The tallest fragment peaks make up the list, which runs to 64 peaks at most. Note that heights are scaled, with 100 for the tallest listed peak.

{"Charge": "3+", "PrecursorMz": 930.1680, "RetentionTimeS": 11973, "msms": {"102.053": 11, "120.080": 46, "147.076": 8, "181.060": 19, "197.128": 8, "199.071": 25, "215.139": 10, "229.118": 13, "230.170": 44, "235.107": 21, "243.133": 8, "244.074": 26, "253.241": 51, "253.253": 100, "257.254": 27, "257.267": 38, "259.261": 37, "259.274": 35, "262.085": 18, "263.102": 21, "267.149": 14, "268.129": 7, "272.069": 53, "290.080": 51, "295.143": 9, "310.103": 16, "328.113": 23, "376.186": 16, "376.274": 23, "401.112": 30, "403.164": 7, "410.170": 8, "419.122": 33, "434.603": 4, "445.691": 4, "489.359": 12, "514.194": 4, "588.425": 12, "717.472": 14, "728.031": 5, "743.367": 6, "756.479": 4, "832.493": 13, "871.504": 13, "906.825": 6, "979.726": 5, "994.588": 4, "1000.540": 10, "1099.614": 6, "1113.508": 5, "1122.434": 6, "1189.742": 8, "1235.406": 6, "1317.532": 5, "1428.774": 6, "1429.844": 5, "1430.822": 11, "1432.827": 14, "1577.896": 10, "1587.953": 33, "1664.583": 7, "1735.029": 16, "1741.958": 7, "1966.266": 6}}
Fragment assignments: 102.053 [a1]; 120.080 [immonium F]; 230.170 [intact tag]; 262.085 [a2]; 272.069 [b2-H2O]; 290.080 [b2]; 376.186 [int. IDF]; 376.274 [y1]; 401.112 [b3-H2O]; 403.164 [int. C(+57.02)EI]; 410.170 [int. DFF]; 419.122 [b3]; 489.359 [y2]; 514.194 [b4-H2O]; 588.425 [y3]; 717.472 [y4]; 756.479 [int. PSTLK(+229.16)]; 832.493 [y5]; 871.504 [int. PSTLK(+229.16)D]; 1189.742 [y6]; 1587.953 [y10]; 1735.029 [y11]
Potential peptides: {"EC(+57.02)EIIDFFFPSTLK(+229.16)DEVLK(+229.16)": "confident"}
Chemical formula: C124[13C]8H204N24[15N]2O37S
Calculated mass: 2787.4811 Da
Precursor error: +0.4 ppm
Matched intensity: 42%
Source protein: Small ribosomal subunit protein uS5 (MGAL_10B072750, A0A8B6HN22)
Protein's organism: Mytilus galloprovincialis
Residues whose order the peaks leave open: E1-C2, I4-F8, P10-L13

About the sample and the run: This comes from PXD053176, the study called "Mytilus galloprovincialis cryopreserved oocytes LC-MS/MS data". Source species: Mytilus galloprovincialis. Cleavage enzyme: trypsin. The data come from LTQ Orbitrap Elite.